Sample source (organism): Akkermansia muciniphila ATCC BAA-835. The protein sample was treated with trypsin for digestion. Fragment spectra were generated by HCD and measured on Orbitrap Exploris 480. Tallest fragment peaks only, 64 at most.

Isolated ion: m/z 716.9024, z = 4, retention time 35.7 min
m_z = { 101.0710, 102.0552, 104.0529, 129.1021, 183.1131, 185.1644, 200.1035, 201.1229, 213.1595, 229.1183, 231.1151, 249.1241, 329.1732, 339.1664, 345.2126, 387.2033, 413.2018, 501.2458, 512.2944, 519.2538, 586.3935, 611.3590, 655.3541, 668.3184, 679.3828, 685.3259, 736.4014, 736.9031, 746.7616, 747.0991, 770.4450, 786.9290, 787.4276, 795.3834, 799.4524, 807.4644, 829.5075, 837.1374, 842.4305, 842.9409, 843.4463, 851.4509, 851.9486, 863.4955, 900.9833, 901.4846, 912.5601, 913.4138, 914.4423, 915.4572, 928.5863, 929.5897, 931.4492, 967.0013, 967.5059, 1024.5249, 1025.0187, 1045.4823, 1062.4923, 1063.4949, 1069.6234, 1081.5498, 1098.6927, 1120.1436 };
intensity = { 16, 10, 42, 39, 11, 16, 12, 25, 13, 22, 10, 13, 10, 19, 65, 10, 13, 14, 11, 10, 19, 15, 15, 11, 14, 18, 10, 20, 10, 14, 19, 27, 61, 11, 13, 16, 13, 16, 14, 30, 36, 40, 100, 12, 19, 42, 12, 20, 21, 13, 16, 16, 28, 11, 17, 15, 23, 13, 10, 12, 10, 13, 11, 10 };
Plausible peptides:
1) EVQAQATAEVLKLEQEGKAQALLIQR | low, 60%
2) other | low, 40%
Peak labels:
y8: 912.5601
y20+++: 746.7616
y21+++: 770.4450
b2: 229.1183
b3-H2O: 339.1664
a1: 102.0552
a2: 201.1229
Q immonium: 101.0710
y20+++ isotope: 747.0991
Another precursor seems to contribute: EFKNPSLDMVETDEEAVVKDLKPTK (4+, m/z 716.37): y3 345.2126, b4 519.2538, y5 586.3935, y8 928.5863, b8 931.4492, b9 1062.4923, y10 1098.6927